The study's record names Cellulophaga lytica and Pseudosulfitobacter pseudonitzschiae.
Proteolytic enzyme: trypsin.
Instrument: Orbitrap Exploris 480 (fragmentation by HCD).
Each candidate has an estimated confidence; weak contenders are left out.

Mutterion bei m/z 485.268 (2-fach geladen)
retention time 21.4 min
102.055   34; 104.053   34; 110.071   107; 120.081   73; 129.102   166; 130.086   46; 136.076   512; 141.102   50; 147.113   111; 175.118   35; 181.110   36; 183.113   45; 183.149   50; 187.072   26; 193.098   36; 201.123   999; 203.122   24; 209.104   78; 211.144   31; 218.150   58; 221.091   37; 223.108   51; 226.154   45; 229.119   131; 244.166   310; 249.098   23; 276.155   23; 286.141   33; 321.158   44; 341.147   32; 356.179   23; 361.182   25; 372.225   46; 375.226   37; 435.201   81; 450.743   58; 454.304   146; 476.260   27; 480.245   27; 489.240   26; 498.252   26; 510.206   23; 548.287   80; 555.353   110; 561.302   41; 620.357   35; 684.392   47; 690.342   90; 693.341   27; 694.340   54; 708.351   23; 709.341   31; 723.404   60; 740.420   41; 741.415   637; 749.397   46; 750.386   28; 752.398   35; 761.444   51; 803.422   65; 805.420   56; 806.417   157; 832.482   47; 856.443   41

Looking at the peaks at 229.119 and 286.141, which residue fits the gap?
It works out to 57.022, which fits glycine (G) (residue mass 57.021).

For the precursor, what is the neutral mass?
Mass (neutral) 968.521 Da, computed as (m/z − 1.00728) × 2.

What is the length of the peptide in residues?
9 residues.

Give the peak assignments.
{"147.113": "y1", "244.166": "y2", "454.304": "y4", "555.353": "y5", "684.392": "y6", "741.415": "y7", "229.119": "b2", "286.141": "b3", "129.102": "y1-H2O", "130.086": "y1-NH3", "226.154": "y2-H2O", "723.404": "y7-H2O", "708.351": "b7-H2O", "201.123": "a2", "476.260": "prec-H2O^2", "183.149": "int(PL-CO)", "187.072": "int(GE)", "211.144": "int(PL)", "102.055": "Imm-E"}

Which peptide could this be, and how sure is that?
DLGETPLPK
Certainty: 0.99

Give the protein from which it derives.
S-adenosylmethionine:tRNA ribosyltransferase-isomerase (queA, F0RDQ5, Cellulophaga lytica), residues 150 to 158.

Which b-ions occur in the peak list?
b2 and b3.

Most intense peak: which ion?
For m/z 201.123, the assignment is a2: the first 2 residues (DL), charge 1+, minus CO.

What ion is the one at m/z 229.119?
At m/z 229.119 the ion is b2, which denotes the first 2 residues (DL), charge 1+.